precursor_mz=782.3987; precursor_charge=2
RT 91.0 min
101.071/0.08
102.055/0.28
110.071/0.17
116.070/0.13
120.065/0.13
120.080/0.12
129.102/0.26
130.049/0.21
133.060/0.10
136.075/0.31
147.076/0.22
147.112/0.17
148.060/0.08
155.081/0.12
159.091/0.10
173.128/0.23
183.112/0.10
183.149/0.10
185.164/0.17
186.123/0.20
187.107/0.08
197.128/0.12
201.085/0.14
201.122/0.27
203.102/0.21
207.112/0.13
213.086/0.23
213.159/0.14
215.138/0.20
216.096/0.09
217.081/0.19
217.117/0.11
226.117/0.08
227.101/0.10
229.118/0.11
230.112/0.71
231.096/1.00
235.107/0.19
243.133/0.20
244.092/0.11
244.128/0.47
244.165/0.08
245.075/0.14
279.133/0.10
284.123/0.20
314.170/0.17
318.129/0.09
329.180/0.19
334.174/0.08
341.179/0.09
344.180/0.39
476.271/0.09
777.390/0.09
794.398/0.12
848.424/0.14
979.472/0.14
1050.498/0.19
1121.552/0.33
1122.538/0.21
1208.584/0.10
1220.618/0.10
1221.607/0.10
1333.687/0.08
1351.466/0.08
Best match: TELVAAMAEATELSK - 99%
Modified residues: none
Formula: C66H114N16O25S
Calculated mass: 1562.7862 Da
Precursor mass error: -2.1 ppm
Bonds covered: 9 of 14
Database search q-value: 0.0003
Taxon: Blautia producta
Residues whose order the peaks leave open: T1-E2, E9-T11, E12-S14
Explained peaks:
| m/z | ion |
|---|---|
| 102.055 | immonium E |
| 129.102 | y1-H2O |
| 147.112 | y1 |
| 203.102 | a2 |
| 213.086 | b2-H2O |
| 217.117 | y2-NH3 |
| 231.096 | b2 |
| 344.180 | b3 |
| 476.271 | y4 |
| 777.390 | y7 |
| 848.424 | y8 |
| 979.472 | y9 |
| 1050.498 | y10 |
| 1121.552 | y11 |
| 1220.618 | y12 |
| 1333.687 | y13 |

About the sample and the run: Taxon: Blautia producta ATCC 27340 = DSM 2950. The protease here was trypsin. The fragments were produced by HCD.